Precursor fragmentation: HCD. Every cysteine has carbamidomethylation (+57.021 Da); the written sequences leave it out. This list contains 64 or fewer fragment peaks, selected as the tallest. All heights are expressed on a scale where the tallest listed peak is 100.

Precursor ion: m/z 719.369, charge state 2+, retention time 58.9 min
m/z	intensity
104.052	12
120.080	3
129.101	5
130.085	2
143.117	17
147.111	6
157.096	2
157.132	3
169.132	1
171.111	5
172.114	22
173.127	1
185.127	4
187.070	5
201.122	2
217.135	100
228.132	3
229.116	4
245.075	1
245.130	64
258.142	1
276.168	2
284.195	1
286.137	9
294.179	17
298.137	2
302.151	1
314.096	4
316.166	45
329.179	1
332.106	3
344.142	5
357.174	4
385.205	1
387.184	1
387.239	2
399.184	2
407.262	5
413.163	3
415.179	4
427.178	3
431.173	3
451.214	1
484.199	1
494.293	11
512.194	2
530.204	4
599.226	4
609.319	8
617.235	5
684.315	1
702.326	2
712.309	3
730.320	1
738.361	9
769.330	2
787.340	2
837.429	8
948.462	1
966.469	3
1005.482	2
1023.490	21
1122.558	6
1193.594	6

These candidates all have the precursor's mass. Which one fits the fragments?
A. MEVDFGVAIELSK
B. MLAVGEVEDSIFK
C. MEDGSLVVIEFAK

Candidate B.

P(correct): 99%
Marked peaks: 147.111 = y(1) +K | 294.179 = y(2) +F | 407.262 = y(3) +I | 494.293 = y(4) +S | 609.319 = y(5) +D | 738.361 = y(6) +E | 837.429 = y(7) +V | 966.469 = y(8) +E | 1023.490 = y(9) +G | 1122.558 = y(10) +V | 1193.594 = y(11) +A | 245.130 = b(2) +ML | 316.166 = b(3) +A | 129.101 = y(1)-H2O | 130.085 = y(1)-NH3 | 276.168 = y(2)-H2O | 948.462 = y(8)-H2O | 1005.482 = y(9)-H2O | 217.135 = a(2) | 143.117 = int AV-CO | 157.096 = int VG | 157.132 = int LA-CO | 171.111 = int AV | 173.127 = int SI-CO | 185.127 = int LA | 187.070 = int GE | 201.122 = int SI | 228.132 = int AVG | 229.116 = int EV | 245.075 = int ED | 284.195 = int LAV | 286.137 = int VGE | 314.096 = int EDS-H2O | 332.106 = int EDS | 344.142 = int VED | 357.174 = int AVGE | 385.205 = int VGEV | 415.179 = int GEVE | 431.173 = int VEDS | 104.052 = immonium M | 120.080 = immonium F